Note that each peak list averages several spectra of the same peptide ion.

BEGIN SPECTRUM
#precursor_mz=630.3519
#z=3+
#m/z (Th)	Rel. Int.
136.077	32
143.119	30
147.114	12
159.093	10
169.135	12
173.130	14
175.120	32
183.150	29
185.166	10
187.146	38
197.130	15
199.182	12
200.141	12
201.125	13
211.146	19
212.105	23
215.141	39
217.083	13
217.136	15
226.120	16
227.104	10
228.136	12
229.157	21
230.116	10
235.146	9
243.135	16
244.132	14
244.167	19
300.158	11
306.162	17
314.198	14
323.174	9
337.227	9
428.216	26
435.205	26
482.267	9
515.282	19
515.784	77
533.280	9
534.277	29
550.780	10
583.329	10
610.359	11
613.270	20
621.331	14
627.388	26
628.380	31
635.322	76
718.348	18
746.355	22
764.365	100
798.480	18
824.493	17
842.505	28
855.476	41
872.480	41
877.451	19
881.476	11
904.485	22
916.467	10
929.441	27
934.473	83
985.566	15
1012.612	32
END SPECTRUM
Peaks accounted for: 306.162 [y2]; 435.205 [y3]; 534.277 [y4]; 635.322 [y5]; 764.365 [y6]; 877.451 [y7]; 934.473 [y8]; 215.141 [b2]; 842.505 [b8]; 1012.612 [b10]; 746.355 [y6-H2O]; 916.467 [y8-H2O]; 515.282 [y9-H2O^2+]; 197.130 [b2-H2O]; 824.493 [b8-H2O]; 187.146 [a2]; 173.130 [internal-TV-CO]; 201.125 [internal-TV]; 217.083 [internal-DT]; 243.135 [internal-IE]; 300.158 [internal-GIE]
Top candidate: TLKLGLDTLGIETVERM
ID confidence: 98%
Other candidates: n/a
Mods: none
Molecular formula: C82H145N21O27S
Calculated monoisotopic mass: 1888.0339 Da
Backbone bonds with an ion: 9 of 16
Source protein: Arginine--tRNA ligase (argS, P11875)
Organism: Escherichia coli
Order not fixed by the main ion series: T1-L2, K3-T8, R16-M17

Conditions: Origin (species): Escherichia coli. Fragmented by HCD.